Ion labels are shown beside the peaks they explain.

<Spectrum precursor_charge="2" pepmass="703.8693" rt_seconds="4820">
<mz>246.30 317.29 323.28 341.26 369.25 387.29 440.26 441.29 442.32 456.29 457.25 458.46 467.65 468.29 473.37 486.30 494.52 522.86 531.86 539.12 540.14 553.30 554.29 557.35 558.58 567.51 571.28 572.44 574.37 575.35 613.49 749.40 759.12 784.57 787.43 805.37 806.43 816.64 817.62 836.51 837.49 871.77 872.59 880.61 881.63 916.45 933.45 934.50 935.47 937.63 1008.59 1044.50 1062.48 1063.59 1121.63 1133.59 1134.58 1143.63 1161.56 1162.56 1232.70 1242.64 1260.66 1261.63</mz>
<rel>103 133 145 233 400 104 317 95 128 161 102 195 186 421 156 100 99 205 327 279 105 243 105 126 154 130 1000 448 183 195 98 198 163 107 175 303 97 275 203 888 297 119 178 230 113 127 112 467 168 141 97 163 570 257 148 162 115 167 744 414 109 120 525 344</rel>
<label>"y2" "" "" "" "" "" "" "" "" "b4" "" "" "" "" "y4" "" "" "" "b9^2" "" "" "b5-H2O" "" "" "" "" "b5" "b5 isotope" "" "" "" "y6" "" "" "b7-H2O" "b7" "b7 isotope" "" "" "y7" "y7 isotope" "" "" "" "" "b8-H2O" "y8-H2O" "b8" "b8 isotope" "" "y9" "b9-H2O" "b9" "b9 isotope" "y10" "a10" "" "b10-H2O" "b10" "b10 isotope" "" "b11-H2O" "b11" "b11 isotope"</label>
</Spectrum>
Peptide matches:
* ERLGDSFEQVVK, 99%
Modified residues: none | Theoretical neutral mass: 1405.7201 Da | Backbone bonds with an ion: 10 of 11 | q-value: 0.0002 | Source protein: D-arabinose 5-phosphate isomerase (B9G79_14465, A0A1Z3NB16) | Residues the ladder does not order: E1-R2

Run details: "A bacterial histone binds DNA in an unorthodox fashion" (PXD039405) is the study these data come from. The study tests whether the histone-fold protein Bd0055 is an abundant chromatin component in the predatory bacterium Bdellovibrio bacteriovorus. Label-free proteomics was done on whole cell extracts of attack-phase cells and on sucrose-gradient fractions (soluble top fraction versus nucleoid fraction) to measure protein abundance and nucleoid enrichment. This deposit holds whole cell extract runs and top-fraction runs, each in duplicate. Recorded for this sample: organism: Bdellovibrio bacteriovorus; material: cells; extract: sucrose gradient top fraction (soluble cytosolic proteins); method: LTQ Orbitrap Velos, CID, 120 min stepped gradient. Proteolytic enzyme: trypsin. Precursors were fragmented using CID. Fragment m/z values are accurate only to about 0.5.